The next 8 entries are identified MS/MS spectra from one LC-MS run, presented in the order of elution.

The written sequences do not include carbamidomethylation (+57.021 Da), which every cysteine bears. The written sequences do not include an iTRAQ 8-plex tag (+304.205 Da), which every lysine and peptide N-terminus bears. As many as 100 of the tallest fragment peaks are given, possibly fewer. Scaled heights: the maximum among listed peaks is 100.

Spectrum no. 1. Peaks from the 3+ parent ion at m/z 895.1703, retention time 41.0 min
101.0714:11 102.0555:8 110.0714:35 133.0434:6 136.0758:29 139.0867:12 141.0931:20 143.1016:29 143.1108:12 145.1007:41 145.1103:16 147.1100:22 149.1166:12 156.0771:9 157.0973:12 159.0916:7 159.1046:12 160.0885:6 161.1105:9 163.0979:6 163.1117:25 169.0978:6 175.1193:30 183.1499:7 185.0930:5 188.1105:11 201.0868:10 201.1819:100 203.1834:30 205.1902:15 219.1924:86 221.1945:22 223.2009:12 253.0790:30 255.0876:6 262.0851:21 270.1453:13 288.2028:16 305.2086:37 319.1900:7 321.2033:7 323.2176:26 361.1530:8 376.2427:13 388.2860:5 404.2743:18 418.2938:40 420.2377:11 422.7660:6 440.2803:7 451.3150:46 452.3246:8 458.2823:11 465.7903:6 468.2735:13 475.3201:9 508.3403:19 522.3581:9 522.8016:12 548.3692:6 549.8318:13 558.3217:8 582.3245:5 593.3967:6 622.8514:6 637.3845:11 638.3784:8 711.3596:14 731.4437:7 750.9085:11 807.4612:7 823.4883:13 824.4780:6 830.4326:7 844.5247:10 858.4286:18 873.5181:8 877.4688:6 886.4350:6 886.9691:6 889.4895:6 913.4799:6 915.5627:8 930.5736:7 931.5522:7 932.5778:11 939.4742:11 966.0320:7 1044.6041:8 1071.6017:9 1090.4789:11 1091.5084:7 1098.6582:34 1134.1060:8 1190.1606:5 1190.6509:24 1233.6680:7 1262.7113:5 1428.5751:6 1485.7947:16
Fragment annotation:
* 101.0714 = Imm-Q
* 102.0555 = Imm-E
* 175.1193 = y1
* 465.7903 = y5²⁺
* 549.8318 = y7²⁺
* 731.4437 = b4
* 844.5247 = b5
* 889.4895 = p-NH3³⁺
* 915.5627 = b6
* 930.5736 = y5
* 1044.6041 = b7
* 1098.6582 = y7
Candidate: ALNQLAEAEAAAQPAPEKPR, probability 0.90
Mass error: -0.9 ppm
Intensity explained: 10%
Taxon: Penaeus vannamei
Measured neutral mass: 2682.489 Da

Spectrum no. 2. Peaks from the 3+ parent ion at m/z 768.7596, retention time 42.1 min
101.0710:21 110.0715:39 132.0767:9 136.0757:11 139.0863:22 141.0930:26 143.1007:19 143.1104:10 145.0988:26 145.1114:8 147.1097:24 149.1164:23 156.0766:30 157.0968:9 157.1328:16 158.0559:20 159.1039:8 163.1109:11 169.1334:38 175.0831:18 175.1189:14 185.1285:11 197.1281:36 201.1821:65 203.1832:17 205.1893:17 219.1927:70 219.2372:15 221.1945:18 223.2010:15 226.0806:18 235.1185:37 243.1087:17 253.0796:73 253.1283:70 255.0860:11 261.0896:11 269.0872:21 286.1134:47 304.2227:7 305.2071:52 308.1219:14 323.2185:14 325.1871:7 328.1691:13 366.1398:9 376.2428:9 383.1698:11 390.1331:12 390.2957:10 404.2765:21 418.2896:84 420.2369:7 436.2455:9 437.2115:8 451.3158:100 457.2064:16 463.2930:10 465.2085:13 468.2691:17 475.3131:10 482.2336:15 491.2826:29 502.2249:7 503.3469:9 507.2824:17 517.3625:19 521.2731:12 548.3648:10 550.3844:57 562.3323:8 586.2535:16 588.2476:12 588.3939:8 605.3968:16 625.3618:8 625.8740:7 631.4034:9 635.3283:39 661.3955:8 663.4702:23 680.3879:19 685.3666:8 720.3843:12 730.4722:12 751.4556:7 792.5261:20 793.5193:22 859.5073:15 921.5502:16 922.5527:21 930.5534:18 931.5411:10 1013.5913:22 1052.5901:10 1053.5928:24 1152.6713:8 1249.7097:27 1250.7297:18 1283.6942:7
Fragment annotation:
* 110.0715 = Imm-H
* 376.2428 = b1
* 451.3158 = y1
* 521.2731 = b6²⁺
* 548.3648 = y2
* 562.3323 = b2
* 605.3968 = y3
* 635.3283 = b8²⁺
* 661.3955 = b3
* 720.3843 = b10²⁺
Candidate: AWVHNELDVAM(+15.99)IGPK, probability 0.90
Mass error: +0.5 ppm
Intensity explained: 12%
Taxon: Penaeus vannamei
Measured neutral mass: 2303.257 Da

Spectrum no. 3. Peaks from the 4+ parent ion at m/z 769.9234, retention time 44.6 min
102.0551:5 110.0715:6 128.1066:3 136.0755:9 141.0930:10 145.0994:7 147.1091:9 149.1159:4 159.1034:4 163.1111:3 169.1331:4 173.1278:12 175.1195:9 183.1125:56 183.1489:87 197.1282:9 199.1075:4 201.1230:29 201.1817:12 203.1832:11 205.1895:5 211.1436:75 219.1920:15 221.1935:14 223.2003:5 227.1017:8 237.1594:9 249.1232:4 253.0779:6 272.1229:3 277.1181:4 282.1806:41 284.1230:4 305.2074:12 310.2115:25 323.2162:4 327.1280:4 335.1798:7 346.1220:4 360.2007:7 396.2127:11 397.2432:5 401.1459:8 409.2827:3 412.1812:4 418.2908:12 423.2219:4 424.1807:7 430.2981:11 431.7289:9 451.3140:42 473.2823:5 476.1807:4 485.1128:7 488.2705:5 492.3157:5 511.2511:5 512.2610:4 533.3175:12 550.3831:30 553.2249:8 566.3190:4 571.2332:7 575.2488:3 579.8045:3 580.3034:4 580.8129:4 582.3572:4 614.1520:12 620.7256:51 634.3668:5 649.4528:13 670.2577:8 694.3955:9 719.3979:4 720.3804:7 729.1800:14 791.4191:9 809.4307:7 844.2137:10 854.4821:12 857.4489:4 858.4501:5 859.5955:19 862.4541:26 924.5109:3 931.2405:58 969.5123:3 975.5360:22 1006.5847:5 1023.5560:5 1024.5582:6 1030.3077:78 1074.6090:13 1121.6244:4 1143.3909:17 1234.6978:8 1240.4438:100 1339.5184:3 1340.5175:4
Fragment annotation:
* 102.0551 = Imm-E
* 430.2981 = y5²⁺
* 451.3140 = y1
* 550.3831 = y2
* 649.4528 = y3
* 720.3804 = b4
* 791.4191 = b5
* 859.5955 = y5
* 862.4541 = b6
* 975.5360 = b7
* 1074.6090 = b8
Candidate: SQAEAAIVGM(+15.99)NGVVPEGGTEPLVVK, probability 0.90
Mass error: -2.9 ppm
Intensity explained: 15%
Measured neutral mass: 3075.664 Da

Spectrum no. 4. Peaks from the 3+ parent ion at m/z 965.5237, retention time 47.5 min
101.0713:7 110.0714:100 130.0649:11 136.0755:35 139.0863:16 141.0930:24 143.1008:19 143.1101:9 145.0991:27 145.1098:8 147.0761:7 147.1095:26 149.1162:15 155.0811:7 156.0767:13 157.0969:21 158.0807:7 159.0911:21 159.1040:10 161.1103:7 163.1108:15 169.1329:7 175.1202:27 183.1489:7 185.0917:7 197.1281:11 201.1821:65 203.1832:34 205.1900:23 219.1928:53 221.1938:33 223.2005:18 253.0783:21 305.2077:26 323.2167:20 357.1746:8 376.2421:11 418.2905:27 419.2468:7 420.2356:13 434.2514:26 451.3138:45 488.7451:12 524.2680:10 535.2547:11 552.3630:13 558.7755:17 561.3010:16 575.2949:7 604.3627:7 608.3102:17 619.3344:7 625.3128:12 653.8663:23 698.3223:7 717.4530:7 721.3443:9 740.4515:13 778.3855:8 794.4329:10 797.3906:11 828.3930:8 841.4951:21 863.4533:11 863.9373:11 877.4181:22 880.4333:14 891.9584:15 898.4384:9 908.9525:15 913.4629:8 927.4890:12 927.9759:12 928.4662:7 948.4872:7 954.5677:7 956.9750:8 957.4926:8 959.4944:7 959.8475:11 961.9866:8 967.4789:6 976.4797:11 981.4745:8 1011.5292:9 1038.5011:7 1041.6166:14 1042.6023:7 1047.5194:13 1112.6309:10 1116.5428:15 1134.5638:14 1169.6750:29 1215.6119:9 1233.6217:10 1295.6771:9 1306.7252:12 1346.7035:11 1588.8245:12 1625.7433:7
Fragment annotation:
* 101.0713 = Imm-Q
* 110.0714 = Imm-H
* 434.2514 = b1
* 451.3138 = y1
* 552.3630 = y2
* 619.3344 = b3
* 653.8663 = y10²⁺
* 740.4515 = y4
* 841.4951 = y5
* 863.4533 = b13²⁺
* 877.4181 = b5
* 891.9584 = b14²⁺
* 927.4890 = b15²⁺
* 948.4872 = a6
* 954.5677 = y6
* 959.8475 = p-NH3³⁺
* 961.9866 = b16-H2O²⁺
* 976.4797 = b6
* 1041.6166 = y7
* 1047.5194 = b7
* 1112.6309 = y8
* 1116.5428 = b8-H2O
* 1134.5638 = b8
* 1169.6750 = y9
* 1215.6119 = b9-H2O
* 1233.6217 = b9
* 1306.7252 = y10
* 1346.7035 = b10
* 1588.8245 = b12
Candidate: EGQEEVASVLLEHGASLTSTTK, probability 0.99
Mass error: -0.0 ppm
Intensity explained: 33%
Taxon: Penaeus vannamei
Measured neutral mass: 2893.549 Da

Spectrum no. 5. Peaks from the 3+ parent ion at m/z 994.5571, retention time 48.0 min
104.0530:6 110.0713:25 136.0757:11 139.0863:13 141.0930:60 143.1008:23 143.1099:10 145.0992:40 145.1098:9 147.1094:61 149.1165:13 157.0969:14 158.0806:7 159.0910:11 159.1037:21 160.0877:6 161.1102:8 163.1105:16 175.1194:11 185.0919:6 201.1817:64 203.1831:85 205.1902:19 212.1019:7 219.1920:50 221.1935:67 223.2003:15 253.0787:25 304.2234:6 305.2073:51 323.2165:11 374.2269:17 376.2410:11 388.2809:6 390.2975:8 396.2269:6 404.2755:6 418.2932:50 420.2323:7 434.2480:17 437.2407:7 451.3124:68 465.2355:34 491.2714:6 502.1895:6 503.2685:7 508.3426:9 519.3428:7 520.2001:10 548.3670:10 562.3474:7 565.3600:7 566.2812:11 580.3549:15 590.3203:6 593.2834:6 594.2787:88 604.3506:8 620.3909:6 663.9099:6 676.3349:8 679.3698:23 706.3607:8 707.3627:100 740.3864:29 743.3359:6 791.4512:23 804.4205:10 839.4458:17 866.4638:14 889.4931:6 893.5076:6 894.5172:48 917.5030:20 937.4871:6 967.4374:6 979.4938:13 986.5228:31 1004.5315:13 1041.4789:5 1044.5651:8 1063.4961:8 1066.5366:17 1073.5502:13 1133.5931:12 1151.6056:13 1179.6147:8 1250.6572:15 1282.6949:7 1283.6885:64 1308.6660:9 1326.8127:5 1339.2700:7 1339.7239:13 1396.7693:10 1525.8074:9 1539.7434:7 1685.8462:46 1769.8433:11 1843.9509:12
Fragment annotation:
* 104.0530 = Imm-M
* 390.2975 = a1
* 418.2932 = b1
* 451.3124 = y1
* 508.3426 = y2
* 519.3428 = b2
* 620.3909 = b3
* 663.9099 = y7²⁺
* 866.4638 = b5
* 893.5076 = y11-NH3²⁺
* 894.5172 = y6
* 937.4871 = b6
* 1044.5651 = b13²⁺
* 1066.5366 = b7
* 1179.6147 = b8
* 1282.6949 = y18²⁺
* 1308.6660 = b9
* 1326.8127 = y7
Candidate: ITTMDAELEFSIKPSTTGK, probability 0.99
Mass error: -2.2 ppm
Intensity explained: 15%
Measured neutral mass: 2980.649 Da

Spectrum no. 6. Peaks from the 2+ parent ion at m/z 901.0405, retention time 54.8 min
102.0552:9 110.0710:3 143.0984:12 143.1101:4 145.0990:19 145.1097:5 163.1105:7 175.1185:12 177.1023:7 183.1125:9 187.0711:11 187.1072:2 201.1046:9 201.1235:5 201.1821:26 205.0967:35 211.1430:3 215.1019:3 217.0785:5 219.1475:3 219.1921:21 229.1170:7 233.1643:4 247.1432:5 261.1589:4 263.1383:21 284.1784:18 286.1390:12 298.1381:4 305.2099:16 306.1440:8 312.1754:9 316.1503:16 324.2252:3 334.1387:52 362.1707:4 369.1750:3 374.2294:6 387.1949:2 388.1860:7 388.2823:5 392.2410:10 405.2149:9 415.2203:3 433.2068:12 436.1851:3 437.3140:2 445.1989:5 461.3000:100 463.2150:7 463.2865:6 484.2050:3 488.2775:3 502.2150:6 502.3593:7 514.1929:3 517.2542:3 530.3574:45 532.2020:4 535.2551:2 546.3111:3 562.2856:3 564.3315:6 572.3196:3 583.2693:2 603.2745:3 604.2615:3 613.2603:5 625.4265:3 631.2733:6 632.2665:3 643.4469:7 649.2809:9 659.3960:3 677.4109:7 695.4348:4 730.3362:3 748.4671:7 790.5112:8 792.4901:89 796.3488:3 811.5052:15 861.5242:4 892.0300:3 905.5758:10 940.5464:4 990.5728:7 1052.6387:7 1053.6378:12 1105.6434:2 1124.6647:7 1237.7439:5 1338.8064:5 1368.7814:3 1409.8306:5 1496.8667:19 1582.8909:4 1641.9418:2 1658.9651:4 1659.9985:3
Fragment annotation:
* 102.0552 = Imm-E
* 175.1185 = y1
* 305.2099 = whole tag
* 392.2410 = b1
* 463.2865 = b2
* 488.2775 = y4
* 546.3111 = b3-H2O
* 564.3315 = b3
* 659.3960 = b4-H2O
* 677.4109 = b4
* 811.5052 = y7
* 861.5242 = b6
* 892.0300 = p-H2O²⁺
* 940.5464 = y8
* 990.5728 = b7
* 1053.6378 = y9
* 1124.6647 = y10
* 1237.7439 = y11
* 1338.8064 = y12
* 1409.8306 = y13
Candidate: SATLALEPLLLAER, probability 0.90
Mass error: +0.1 ppm
Intensity explained: 15%
Measured neutral mass: 1800.066 Da

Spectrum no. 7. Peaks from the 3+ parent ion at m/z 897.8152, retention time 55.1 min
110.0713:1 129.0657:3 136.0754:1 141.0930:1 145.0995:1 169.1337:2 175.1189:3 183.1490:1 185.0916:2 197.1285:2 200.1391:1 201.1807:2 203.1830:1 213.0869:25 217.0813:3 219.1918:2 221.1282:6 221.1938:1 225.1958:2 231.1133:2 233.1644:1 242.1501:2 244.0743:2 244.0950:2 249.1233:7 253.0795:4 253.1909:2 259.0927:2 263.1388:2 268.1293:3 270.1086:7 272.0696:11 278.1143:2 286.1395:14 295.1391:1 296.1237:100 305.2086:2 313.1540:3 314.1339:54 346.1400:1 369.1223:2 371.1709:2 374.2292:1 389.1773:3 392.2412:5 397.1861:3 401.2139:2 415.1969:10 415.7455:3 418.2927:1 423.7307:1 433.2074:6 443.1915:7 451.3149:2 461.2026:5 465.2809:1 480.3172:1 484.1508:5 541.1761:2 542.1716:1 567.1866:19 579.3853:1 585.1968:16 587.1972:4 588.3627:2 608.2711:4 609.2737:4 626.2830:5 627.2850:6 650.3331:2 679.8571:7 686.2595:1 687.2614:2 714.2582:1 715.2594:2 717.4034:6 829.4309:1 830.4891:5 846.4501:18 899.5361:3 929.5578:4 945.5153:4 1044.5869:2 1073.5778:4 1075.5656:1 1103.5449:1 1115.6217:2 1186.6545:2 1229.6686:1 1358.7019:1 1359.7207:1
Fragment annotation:
* 175.1189 = y1
* 392.2412 = b1
* 401.2139 = y4-NH3
* 423.7307 = y8²⁺
* 588.3627 = b3
* 650.3331 = y6
* 717.4034 = b4
* 829.4309 = y8-NH3
* 830.4891 = b5
* 846.4501 = y8
* 929.5578 = b6
* 945.5153 = y9
* 1044.5869 = b7
* 1073.5778 = y10
* 1115.6217 = b8
* 1186.6545 = y11
* 1229.6686 = b9
* 1358.7019 = b10
Candidate: SPVEIVDANEFLQVPVMTGSVR, probability 0.90
Mass error: -0.7 ppm
Intensity explained: 13%
Taxon: Penaeus vannamei
Measured neutral mass: 2690.424 Da

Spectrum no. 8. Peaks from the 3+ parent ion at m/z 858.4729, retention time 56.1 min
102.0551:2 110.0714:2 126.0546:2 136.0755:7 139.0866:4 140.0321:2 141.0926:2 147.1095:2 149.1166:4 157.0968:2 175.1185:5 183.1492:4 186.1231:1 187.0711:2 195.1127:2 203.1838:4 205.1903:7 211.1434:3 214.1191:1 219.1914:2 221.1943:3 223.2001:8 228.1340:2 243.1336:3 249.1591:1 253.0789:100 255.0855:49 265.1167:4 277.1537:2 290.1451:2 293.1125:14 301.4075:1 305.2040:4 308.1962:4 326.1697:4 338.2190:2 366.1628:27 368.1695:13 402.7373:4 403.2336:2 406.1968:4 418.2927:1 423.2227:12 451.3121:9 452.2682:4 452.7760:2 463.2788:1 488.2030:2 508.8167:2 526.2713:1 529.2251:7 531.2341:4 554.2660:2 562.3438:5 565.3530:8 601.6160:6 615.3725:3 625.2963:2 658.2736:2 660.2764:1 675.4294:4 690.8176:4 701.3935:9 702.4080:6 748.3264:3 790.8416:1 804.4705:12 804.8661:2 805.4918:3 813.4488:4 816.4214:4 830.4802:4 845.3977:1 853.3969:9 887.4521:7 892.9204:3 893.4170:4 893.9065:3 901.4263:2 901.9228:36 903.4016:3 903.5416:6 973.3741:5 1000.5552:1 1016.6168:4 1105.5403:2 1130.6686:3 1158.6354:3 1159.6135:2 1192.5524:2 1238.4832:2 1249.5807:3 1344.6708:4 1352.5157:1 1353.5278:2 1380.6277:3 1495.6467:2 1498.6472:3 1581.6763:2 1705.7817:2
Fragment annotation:
* 102.0551 = Imm-E
* 175.1185 = y1
* 290.1451 = y2
* 403.2336 = y3
* 463.2788 = b2
* 562.3438 = b3
* 675.4294 = b4
* 701.3935 = y6
* 804.4705 = b5
* 816.4214 = y7
* 887.4521 = y8
* 903.5416 = b6
* 1000.5552 = y9
* 1016.6168 = b7
* 1130.6686 = b8
* 1344.6708 = y13
Candidate: SAVLEVLNVGEGTIADGQLLDR, probability 0.90
Mass error: -1.8 ppm
Intensity explained: 13%
Taxon: Penaeus vannamei
Measured neutral mass: 2572.397 Da

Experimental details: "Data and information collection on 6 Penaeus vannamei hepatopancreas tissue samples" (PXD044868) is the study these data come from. Sampled organism(s): Penaeus vannamei. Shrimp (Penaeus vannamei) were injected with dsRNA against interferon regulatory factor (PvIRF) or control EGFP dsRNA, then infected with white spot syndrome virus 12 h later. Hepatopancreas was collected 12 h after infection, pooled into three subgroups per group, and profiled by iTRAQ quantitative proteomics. The sample: material: hepatopancreas; treatment: white spot syndrome virus infection; time: 12 h post infection. Enzyme: trypsin. The mass spectrometer used for acquisition was Q Exactive HF.